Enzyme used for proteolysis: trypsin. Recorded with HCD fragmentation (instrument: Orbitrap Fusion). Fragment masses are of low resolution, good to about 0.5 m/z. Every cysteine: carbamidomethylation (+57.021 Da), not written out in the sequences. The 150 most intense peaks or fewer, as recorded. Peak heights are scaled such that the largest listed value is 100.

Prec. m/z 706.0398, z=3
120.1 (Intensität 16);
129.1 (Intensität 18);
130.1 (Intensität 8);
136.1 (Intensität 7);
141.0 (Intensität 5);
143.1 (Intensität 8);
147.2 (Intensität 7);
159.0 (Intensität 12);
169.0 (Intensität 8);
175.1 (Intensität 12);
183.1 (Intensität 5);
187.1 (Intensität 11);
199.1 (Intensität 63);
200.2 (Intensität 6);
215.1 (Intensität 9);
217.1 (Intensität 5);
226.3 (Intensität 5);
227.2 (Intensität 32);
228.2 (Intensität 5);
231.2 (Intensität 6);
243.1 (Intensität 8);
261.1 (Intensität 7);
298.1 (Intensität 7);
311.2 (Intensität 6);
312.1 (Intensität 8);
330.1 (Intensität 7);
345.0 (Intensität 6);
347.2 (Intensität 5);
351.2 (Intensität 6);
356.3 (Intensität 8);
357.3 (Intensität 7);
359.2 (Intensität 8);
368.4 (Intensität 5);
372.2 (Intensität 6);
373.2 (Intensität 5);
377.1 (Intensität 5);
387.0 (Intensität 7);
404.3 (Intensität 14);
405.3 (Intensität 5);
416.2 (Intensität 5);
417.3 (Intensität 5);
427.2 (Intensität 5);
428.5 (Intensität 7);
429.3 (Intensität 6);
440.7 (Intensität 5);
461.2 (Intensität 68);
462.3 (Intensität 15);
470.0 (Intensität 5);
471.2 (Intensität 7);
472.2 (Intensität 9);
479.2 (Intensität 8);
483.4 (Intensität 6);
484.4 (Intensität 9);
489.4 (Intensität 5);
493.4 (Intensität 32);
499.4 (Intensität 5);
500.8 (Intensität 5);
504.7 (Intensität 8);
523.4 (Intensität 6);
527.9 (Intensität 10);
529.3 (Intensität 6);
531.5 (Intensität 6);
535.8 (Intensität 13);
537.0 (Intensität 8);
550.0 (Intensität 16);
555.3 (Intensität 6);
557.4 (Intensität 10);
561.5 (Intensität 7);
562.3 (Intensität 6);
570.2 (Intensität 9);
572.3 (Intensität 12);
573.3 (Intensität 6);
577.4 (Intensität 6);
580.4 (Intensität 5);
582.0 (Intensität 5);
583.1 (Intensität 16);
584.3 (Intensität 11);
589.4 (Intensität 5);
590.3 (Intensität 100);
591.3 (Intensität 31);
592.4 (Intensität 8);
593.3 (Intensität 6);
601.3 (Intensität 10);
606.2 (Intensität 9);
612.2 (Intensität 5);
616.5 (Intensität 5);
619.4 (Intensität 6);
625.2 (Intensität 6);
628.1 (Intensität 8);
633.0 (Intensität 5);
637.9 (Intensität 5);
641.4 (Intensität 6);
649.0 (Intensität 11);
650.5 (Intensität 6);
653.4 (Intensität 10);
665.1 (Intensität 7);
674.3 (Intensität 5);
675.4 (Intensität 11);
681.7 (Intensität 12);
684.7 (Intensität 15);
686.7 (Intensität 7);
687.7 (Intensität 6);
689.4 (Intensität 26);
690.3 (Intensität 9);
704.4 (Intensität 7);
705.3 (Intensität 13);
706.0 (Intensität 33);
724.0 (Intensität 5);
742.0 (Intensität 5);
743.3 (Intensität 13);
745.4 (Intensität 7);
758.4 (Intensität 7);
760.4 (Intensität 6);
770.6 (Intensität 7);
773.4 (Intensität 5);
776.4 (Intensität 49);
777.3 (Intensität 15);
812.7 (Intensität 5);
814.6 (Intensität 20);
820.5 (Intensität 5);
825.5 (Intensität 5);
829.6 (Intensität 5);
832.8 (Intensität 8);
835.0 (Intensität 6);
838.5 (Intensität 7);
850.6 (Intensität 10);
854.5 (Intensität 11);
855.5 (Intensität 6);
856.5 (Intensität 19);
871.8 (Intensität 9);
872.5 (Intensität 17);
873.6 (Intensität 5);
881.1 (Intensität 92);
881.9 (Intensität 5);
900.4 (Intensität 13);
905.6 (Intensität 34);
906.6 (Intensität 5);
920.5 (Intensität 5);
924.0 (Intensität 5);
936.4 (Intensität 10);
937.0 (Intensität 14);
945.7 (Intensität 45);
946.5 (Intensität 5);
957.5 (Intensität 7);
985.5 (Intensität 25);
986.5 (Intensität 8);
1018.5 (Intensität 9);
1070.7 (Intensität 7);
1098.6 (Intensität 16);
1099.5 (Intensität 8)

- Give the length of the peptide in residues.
  Length: 20 residues.

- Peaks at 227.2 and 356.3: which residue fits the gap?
  A difference of 129.1 is observed; it matches glutamate (E), residue mass 129.0.

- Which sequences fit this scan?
  - LIEPGRGDFLLESVEGGATR - almost certain, 99%

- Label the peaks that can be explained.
  120.1,F immonium
175.1,y1
199.1,a2
227.2,b2
347.2,y3
356.3,b3
404.3,y4
405.3,y4 isotope
461.2,y5
462.3,y5 isotope
493.4,b9^2
550.0,b10^2
557.4,y11-H2O^2
572.3,y6-H2O
590.3,y6
591.3,y6 isotope
689.4,y7
690.3,y7 isotope
758.4,y8-H2O
776.4,y8
777.3,y8 isotope
838.5,b8
881.1,y17^2
905.6,y9
906.6,y9 isotope
945.7,y18^2
985.5,b9
986.5,b9 isotope
1018.5,y10
1098.6,b10
1099.5,b10 isotope